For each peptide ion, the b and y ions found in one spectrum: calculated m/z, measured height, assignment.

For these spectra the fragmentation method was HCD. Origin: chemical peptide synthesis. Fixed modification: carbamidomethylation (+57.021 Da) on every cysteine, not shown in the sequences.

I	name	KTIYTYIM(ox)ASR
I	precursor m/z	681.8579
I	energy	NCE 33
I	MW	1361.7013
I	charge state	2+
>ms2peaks
175.119 -> 15 <y1>
230.150 -> 32 <b2>
262.151 -> 5 <y2>
333.188 -> 10 <y3>
343.234 -> 20 <b3>
480.223 -> 15 <y4>
506.297 -> 13 <b4>
593.308 -> 22 <y5>
607.345 -> 7 <b5>
756.371 -> 40 <y6>
770.408 -> 5 <b6>
857.419 -> 75 <y7>
883.492 -> 3 <b7>
1020.482 -> 100 <y8>
1133.566 -> 62 <y9>
1234.614 -> 50 <y10>

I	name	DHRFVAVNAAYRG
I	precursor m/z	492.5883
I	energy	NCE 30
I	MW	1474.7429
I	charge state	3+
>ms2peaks
205.101 -> 2 <b3++>
232.140 -> 3 <y2>
253.093 -> 6 <b2>
269.143 -> 2 <y5++>
278.635 -> 15 <b4++>
326.164 -> 3 <y6++>
328.169 -> 42 <b5++>
363.688 -> 90 <b6++>
375.698 -> 1 <y7++>
395.204 -> 27 <y3>
409.194 -> 5 <b3>
413.222 -> 24 <b7++>
466.241 -> 49 <y4>
470.243 -> 28 <b8++>
505.762 -> 8 <b9++>
537.278 -> 53 <y5>
556.263 -> 11 <b4>
612.336 -> 13 <y11++>
651.321 -> 100 <y6>
655.331 -> 14 <b5>
726.368 -> 61 <b6>
750.389 -> 15 <y7>
821.426 -> 11 <y8>
825.437 -> 15 <b7>
939.480 -> 4 <b8>

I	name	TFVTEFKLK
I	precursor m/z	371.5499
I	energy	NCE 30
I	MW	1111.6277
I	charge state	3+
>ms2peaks
147.113 -> 19 <y1>
249.123 -> 21 <b2>
260.197 -> 23 <y2>
268.184 -> 5 <y4++>
348.192 -> 2 <b3>
383.229 -> 17 <y6++>
388.292 -> 16 <y3>
432.763 -> 7 <y7++>
535.360 -> 43 <y4>
664.403 -> 40 <y5>
765.451 -> 100 <y6>
864.519 -> 7 <y7>

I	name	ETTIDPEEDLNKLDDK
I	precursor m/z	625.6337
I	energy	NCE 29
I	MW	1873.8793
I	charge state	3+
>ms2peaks
147.113 -> 6 <y1>
231.098 -> 3 <b2>
262.140 -> 14 <y2>
332.145 -> 1 <b3>
377.167 -> 4 <y3>
490.251 -> 3 <y4>
545.275 -> 3 <y9++>
609.796 -> 4 <y10++>
618.346 -> 2 <y5>
658.322 -> 100 <y11++>
715.836 -> 66 <y12++>
732.389 -> 4 <y6>
772.378 -> 10 <y13++>
822.902 -> 10 <y14++>
845.473 -> 3 <y7>
873.426 -> 2 <y15++>
960.500 -> 5 <y8>
1089.542 -> 6 <y9>
1218.585 -> 3 <y10>
1315.638 -> 3 <y11>
1430.665 -> 1 <y12>